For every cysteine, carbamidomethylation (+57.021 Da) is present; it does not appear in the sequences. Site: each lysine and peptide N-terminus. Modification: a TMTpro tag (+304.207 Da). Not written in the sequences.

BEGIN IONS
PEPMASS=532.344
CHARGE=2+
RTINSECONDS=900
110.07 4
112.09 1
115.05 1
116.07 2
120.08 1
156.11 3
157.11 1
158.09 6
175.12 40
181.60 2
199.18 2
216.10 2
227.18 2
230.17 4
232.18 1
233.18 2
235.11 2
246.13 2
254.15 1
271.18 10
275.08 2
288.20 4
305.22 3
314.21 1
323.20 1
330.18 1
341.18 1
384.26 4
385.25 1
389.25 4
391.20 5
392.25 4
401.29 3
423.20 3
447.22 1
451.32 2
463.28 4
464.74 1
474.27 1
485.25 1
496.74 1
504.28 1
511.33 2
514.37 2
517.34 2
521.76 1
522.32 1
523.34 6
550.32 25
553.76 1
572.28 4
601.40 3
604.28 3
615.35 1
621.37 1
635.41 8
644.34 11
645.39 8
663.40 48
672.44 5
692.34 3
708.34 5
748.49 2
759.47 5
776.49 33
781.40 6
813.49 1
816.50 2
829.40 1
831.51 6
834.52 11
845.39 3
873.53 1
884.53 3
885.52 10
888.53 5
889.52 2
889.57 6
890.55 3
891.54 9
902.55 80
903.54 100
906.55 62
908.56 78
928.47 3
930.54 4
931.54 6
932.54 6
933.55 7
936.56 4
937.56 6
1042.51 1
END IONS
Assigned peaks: 175.12 -> y1 +R, 288.20 -> y2 +L, 401.29 -> y3 +I, 514.37 -> y4 +I, 601.40 -> y5 +S, 672.44 -> y6 +A, 392.25 -> b1 +S, 463.28 -> b2 +A, 550.32 -> b3 +S, 663.40 -> b4 +I, 776.49 -> b5 +I, 889.57 -> b6 +L, 157.11 -> y1-H2O, 158.09 -> y1-NH3, 271.18 -> y2-NH3, 384.26 -> y3-NH3, 645.39 -> b4-H2O, 522.32 -> a3, 635.41 -> a4, 748.49 -> a5, 523.34 -> parent-H2O(2+), 314.21 -> SII internal, 385.25 -> ASII internal, 112.09 -> imm(R-NH3), 305.22 -> cleaved tag
Ranking: {"SASIILR": "98%"}
Formula: C41[13C]7H87N11[15N]2O13
Bonds covered: 6 of 6
Observed mass: 1062.673 Da
Order taken from the database: none

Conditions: Sample origin: Mus musculus. Recorded for this sample: multiplex: pooled TMTpro-16plex channels of mixed experimental conditions. The digest was prepared with trypsin. Note that the data were acquired on Orbitrap Eclipse with HCD fragmentation.